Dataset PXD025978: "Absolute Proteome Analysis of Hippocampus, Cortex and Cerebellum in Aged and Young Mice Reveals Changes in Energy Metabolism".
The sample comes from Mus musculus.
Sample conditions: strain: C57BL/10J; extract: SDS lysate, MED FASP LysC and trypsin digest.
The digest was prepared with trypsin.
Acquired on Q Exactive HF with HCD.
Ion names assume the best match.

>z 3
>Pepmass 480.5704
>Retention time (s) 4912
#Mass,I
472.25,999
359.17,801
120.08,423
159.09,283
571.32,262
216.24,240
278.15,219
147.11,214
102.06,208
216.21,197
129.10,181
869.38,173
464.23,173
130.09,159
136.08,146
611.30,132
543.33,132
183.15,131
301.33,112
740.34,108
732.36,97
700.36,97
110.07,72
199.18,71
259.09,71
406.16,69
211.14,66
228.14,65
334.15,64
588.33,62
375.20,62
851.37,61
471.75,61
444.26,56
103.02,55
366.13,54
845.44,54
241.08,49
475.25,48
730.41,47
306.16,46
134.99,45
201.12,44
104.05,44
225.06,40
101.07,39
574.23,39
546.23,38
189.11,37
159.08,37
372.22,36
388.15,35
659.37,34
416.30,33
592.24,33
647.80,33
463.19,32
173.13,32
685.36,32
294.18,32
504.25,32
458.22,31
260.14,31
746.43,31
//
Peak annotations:
y1 +K	147.11
y2 +M	278.15
y3 +W	464.23
y4 +F	611.30
y5 +E	740.34
y6 +E	869.38
b3 +RSD	359.17
b4 +L	472.25
b5 +V	571.32
b6 +E	700.36
y1-H2O	129.10
y1-NH3	130.09
y2-H2O	260.14
y6-H2O	851.37
a4	444.26
a5	543.33
int(EE-H2O)	241.08
int(EE)	259.09
int(FW-CO)	306.16
int(FW)	334.15
int(EEF-H2O)	388.15
int(EEF)	406.16
int(EEFW)	592.24
imm. E	102.06
imm. M	104.05
imm. F	120.08
imm. W	159.09
Possible sequences:
1. RSDLVEEFWMK (confidence 0.99)
Modifications: none | Share of listed intensity explained: 69% | Bonds covered: 8 of 10 | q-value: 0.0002 | Observed mass: 1438.689 Da | Order not fixed by the main ion series: R1-D3
Probable co-eluting peptide: YSDMIVAAIQAEK [z=3] - b3 366.13, y4 475.25, y5 588.33, y6 659.37, y7 730.41